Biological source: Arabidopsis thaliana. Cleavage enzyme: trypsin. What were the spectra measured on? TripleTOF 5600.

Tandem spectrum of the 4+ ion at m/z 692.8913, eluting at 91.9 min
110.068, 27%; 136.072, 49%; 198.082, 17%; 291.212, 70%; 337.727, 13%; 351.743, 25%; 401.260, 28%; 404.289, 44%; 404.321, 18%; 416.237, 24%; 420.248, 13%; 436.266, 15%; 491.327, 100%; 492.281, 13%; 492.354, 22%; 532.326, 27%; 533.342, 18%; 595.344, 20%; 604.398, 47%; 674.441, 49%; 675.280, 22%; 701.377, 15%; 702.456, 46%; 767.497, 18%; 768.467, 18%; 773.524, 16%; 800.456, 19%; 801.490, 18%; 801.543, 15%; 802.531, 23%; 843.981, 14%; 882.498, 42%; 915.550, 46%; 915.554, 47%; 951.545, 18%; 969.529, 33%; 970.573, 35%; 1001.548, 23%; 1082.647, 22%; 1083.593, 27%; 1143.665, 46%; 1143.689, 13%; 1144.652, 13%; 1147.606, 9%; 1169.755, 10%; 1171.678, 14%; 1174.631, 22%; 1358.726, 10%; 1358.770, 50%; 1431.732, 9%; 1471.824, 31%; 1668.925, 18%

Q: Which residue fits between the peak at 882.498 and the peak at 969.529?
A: The gap is 87.031, which matches serine (S), residue mass 87.032.

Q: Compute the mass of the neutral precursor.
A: Neutral mass: 2767.536 Da; formula: (m/z − 1.00728) × 4.

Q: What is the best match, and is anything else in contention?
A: [iTRAQ4plex]-K[iTRAQ4plex]DGIVNLDSQLQSLSDYLSLK[iTRAQ4plex]
Assignment confidence: 0.99

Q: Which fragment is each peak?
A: 291.21: y1, 401.26: b5++, 491.33: y3, 532.33: b2, 800.46: b12++, 843.98: b13++, 882.50: y6, 915.55: b6, 951.55: y7-H2O, 969.53: y7, 1001.55: b16++, 1143.67: b8, 1174.63: b19-NH3++, 1358.77: b10, 1471.82: b11, 1668.93: b13-H2O

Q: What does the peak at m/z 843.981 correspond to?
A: You are looking at b13++ at m/z 843.981, which corresponds to the first 13 residues (KDGIVNLDSQLQS), charge 2+.

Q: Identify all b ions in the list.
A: b2, b5, b6, b8, b10, b11, b12, b13 and b16.